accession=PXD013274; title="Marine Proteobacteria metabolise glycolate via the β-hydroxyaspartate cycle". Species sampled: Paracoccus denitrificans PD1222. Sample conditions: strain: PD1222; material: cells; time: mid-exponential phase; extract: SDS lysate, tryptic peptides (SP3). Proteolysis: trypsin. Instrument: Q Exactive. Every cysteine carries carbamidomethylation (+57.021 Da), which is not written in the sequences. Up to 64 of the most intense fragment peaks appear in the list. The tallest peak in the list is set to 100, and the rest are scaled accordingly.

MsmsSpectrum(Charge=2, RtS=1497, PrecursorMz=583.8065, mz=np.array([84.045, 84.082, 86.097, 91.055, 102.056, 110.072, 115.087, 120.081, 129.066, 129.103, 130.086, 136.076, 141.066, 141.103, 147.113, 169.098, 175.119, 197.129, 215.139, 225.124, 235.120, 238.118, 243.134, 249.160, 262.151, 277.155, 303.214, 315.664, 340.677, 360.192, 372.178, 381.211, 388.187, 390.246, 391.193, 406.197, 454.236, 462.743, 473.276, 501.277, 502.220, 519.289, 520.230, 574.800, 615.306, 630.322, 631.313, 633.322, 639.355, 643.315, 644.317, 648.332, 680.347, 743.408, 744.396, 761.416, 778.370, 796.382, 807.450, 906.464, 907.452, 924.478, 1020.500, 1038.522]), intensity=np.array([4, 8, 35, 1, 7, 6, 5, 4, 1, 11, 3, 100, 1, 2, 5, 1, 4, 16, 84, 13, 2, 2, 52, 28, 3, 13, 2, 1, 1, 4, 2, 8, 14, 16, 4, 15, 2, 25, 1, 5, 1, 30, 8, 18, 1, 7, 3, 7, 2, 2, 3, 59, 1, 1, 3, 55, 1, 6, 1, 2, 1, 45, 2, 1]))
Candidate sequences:
  ELYLEESRK | 99%
Monoisotopic mass: 1165.5979 Da
Cleavages seen: 5 of 8
Protein's organism: Paracoccus denitrificans
Measured neutral mass: 1165.598 Da
Residues whose order the peaks leave open: E1-L2, L4-E6
Labelled peaks: 136.076 [immonium Y], 215.139 [a2], 761.416 [y6], 243.134 [b2], 924.478 [y7], 86.097 [immonium L/I], 249.160 [internal-LY-CO], 462.743 [y7(2+)], 574.800 [p-H2O(2+)], 390.246 [y3], 406.197 [b3], 388.187 [b3-H2O], 277.155 [internal-LY], 225.124 [b2-H2O], 129.103 [y1-H2O], 84.082 [immonium K-NH3], 381.211 [y6(2+)], 102.056 [a1], 147.113 [y1], 501.277 [y4-H2O], 84.045 [immonium E-H2O], 130.086 [y1-NH3], 744.396 [y6-NH3], 303.214 [y2], 906.464 [y7-H2O], 372.178 [internal-LEE], 1020.500 [b8], 907.452 [y7-NH3], 743.408 [y6-H2O], 315.664 [y5-H2O(2+)]